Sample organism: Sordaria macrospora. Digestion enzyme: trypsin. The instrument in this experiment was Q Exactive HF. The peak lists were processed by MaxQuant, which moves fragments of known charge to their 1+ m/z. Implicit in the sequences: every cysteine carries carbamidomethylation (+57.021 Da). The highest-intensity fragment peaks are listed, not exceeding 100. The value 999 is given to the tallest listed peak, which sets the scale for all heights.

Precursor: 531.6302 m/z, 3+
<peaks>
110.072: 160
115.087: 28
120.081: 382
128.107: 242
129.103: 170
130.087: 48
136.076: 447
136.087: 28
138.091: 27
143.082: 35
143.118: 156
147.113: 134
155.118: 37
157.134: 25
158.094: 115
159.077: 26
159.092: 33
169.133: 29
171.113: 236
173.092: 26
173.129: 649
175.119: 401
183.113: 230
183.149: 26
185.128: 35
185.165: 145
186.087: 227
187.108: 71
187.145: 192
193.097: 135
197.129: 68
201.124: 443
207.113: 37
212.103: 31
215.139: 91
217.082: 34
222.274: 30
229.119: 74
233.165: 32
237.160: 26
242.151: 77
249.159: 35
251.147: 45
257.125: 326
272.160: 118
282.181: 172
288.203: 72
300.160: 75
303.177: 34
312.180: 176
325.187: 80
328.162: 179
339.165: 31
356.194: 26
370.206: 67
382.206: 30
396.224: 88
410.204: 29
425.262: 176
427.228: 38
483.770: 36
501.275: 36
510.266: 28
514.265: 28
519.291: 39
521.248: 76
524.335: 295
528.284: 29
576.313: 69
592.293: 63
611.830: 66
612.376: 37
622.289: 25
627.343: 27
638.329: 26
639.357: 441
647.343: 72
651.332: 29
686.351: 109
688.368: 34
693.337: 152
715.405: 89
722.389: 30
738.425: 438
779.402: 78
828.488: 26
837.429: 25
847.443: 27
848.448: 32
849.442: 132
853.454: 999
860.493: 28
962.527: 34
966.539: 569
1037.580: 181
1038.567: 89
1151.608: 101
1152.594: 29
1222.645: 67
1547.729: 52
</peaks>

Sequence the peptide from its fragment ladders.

The 3+ precursor ion, m/z 531.6302, has neutral mass 1591.869 Da.

Here is the y series, read from the C-terminus and starting from water plus a proton (19.018):
y1 175.119: +156.101 = R
y2 312.180: +137.061 = H
y3 425.262: +113.082 = L/I
y4 524.335: +99.073 = V
y5 639.357: +115.022 = D
y6 738.425: +99.068 = V
y7 853.454: +115.029 = D
y8 966.539: +113.085 = L/I
y9 1037.580: +71.041 = A
y10 1151.608: +114.028 = N
y11 1222.645: +71.037 = A
Step from the last y ion to MH+: 370.23 = an unassigned stretch

The b-ion series, read from the N-terminus, with a start of 1.007 (one proton):
b2 201.124: +200.117 = a gap that fits L/I + S, or T + V (order open)
b(n) 627.343: +426.219 = an unassigned stretch

Between the cleavages of b 201.124 and y 1222.645, by the precursor mass: 170.11 = a gap that fits A + V, or G + L/I (order open)

Sequence with mass gaps: [200.117][170.11]ANALDVDVLHR. I and L are not distinguished.

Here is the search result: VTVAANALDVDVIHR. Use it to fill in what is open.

VT weighs 200.116, for the gap of 200.117.
VA weighs 170.106, for the gap of 170.11.
Total: 1591.868 Da calculated, 1591.869 Da from the precursor.

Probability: 99%
Fragment matches: 853.454 = y7, 173.129 = a2, 966.539 = y8, 201.124 = b2, 639.357 = y5, 738.425 = y6, 175.119 = y1, 257.125 = int. AAN, 524.335 = y4, 171.113 = int. VA, 183.113 = b2-H2O, 186.087 = int. AN, 1037.580 = y9, 328.162 = int. AANA, 425.262 = y3, 312.180 = y2, 282.181 = b3-H2O, 110.072 = Imm-H, 143.118 = int. VA-CO, 272.160 = int. TVA, 158.094 = y1-NH3, 1151.608 = y10, 242.151 = int. VAA, 229.119 = int. LD, 647.343 = y12^2, 576.313 = y10^2, 1222.645 = y11, 370.206 = int. ANAL, 611.830 = y11^2, 519.291 = y9^2, 427.228 = y7^2, 483.770 = y8^2, 185.128 = int. AL, 143.082 = int. AA, 688.368 = y13-NH3^2, 115.087 = int. AA-CO, 627.343 = b7, 356.194 = int. VAAN, 157.134 = int. AL-CO